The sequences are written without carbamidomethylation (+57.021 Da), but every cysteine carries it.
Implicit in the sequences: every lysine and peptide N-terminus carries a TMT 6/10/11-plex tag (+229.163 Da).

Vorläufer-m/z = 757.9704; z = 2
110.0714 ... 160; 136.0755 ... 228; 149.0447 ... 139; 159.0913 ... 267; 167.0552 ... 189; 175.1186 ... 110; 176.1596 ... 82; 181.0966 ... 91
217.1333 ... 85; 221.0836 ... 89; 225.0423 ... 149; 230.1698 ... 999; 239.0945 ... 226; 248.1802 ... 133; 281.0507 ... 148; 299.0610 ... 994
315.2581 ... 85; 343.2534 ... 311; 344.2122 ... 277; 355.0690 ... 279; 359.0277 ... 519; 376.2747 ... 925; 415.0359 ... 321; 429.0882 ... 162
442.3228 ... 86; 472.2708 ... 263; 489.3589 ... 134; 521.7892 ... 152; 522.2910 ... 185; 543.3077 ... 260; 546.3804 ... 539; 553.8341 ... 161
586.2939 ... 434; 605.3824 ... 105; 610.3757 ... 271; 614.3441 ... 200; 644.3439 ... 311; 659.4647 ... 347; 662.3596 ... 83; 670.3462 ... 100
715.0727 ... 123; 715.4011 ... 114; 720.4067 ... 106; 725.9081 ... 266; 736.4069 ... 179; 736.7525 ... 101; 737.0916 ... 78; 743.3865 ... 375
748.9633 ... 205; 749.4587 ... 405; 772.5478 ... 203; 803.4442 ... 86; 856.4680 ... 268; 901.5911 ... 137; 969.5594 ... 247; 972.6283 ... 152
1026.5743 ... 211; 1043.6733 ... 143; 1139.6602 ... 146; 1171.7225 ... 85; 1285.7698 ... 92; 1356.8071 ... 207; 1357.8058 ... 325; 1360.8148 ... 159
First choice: NQAAEILGIK, probability 0.99
PTMs: only the fixed ones; Chemical formula: C62[13C]8H121N15[15N]2O19; Calculated mass: 1513.9234 Da; Mass error: +1.9 ppm; Explained intensity: 43%; Backbone bonds with an ion: 9 of 9; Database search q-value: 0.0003; Organism: Oceanidesulfovibrio marinus; Order not fixed by the main ion series: none
Fragment matches: 376.2747 is y1 | 489.3589 is y2 | 546.3804 is y3 | 659.4647 is y4 | 772.5478 is y5 | 901.5911 is y6 | 972.6283 is y7 | 1043.6733 is y8 | 1171.7225 is y9 | 344.2122 is b1 | 472.2708 is b2 | 543.3077 is b3 | 614.3441 is b4 | 743.3865 is b5 | 856.4680 is b6 | 969.5594 is b7 | 1026.5743 is b8 | 1139.6602 is b9 | 748.9633 is precursor-18^2 | 749.4587 is precursor-17^2 | 230.1698 is cleaved tag

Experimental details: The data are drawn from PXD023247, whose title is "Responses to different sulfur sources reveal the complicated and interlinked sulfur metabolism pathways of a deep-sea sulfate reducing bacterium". Source organism: Oceanidesulfovibrio marinus. Conditions of this sample: run type: fraction series; strain: CS1; material: cells. For digestion, trypsin was used. Fragmentation by HCD; spectra measured on Q Exactive Plus.